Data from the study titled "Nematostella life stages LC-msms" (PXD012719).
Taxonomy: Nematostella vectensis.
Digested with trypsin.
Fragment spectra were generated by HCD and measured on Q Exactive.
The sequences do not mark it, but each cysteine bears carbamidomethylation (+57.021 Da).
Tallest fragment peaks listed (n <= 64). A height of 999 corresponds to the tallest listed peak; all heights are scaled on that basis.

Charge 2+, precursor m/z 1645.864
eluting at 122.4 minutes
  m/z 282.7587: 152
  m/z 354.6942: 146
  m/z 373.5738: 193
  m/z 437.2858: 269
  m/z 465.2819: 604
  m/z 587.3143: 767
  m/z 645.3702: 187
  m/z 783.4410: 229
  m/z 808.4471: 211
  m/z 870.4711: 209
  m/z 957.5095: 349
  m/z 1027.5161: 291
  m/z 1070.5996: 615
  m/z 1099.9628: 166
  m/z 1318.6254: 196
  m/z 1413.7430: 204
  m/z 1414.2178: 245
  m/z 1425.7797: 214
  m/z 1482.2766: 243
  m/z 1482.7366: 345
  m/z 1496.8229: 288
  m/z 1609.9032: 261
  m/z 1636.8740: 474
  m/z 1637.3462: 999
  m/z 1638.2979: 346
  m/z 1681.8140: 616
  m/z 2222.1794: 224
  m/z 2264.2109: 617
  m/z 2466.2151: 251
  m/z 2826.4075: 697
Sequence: IITHPTYNSPQLSNDIALIELSSPVPLSDR (90%)
Formula: C146H236N38O48
Explained intensity: 79%
Cleavages seen: 11 of 29
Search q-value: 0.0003
Residues whose order the peaks leave open: I1-T3, P5-S9, P10-D15, L18-E20, P24-V25, P26-R30
Labelled peaks:
  m/z 282.7587: 152 ?
  m/z 354.6942: 146 ?
  m/z 373.5738: 193 ?
  m/z 437.2858: 269 a4
  m/z 465.2819: 604 b4
  m/z 587.3143: 767 y5
  m/z 645.3702: 187 b6-H2O
  m/z 783.4410: 229 y7
  m/z 808.4471: 211 b7-H2O
  m/z 870.4711: 209 y8
  m/z 957.5095: 349 y9
  m/z 1027.5161: 291 b9
  m/z 1070.5996: 615 y10
  m/z 1099.9628: 166 ?
  m/z 1318.6254: 196 ?
  m/z 1413.7430: 204 y26^2+
  m/z 1414.2178: 245 ?
  m/z 1425.7797: 214 y13
  m/z 1482.2766: 243 y27^2+
  m/z 1482.7366: 345 ?
  m/z 1496.8229: 288 y14
  m/z 1609.9032: 261 y15
  m/z 1636.8740: 474 precursor-H2O^2+
  m/z 1637.3462: 999 precursor-NH3^2+
  m/z 1638.2979: 346 ?
  m/z 1681.8140: 616 b15
  m/z 2222.1794: 224 ?
  m/z 2264.2109: 617 y21
  m/z 2466.2151: 251 ?
  m/z 2826.4075: 697 y26